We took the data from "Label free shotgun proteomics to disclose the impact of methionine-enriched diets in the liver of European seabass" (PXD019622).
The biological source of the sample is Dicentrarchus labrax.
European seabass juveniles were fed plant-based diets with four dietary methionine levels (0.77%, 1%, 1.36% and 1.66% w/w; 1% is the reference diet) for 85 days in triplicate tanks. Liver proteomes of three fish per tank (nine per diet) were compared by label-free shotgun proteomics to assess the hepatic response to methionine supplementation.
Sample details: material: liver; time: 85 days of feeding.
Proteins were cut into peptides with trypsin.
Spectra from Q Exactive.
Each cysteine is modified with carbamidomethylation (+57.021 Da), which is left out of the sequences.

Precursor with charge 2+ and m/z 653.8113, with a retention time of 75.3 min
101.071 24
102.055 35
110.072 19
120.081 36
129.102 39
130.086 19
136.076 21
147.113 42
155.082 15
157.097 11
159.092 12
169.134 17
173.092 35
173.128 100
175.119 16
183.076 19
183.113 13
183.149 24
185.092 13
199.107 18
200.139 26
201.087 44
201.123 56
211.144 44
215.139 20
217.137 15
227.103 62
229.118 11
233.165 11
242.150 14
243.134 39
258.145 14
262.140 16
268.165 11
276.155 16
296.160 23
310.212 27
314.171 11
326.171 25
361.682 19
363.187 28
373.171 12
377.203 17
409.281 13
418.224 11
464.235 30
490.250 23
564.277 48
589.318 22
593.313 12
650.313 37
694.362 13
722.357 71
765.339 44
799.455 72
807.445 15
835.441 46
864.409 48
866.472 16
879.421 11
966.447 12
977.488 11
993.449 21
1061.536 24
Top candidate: EALEVDWTSEK
Match confidence: firm
Chemical formula: C57H87N13O22
Precursor error: -0.6 ppm
Matched intensity: 31%
Backbone bonds with an ion: 9 of 10
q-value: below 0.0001
Neutral mass: 1305.608 Da
Order taken from the database: E1-A2
Matched peaks:
864.409	y7
765.339	y6
201.087	b2
147.113	y1
129.102	y1-H2O
650.313	y5
102.055	a1
173.092	a2
464.235	y4
363.187	y3
296.160	b3-H2O
993.449	y8
130.086	y1-NH3
183.076	b2-H2O
276.155	y2
258.145	y2-H2O
159.092	immonium W
314.171	b3
Apparently also in the isolation window: GHRIEEIPEVPLVVEDK (3+), giving y2 262.140, y4 490.250, y5 589.318, b5 593.313, b6 722.357, y7 799.455, b7 835.441, b9 1061.536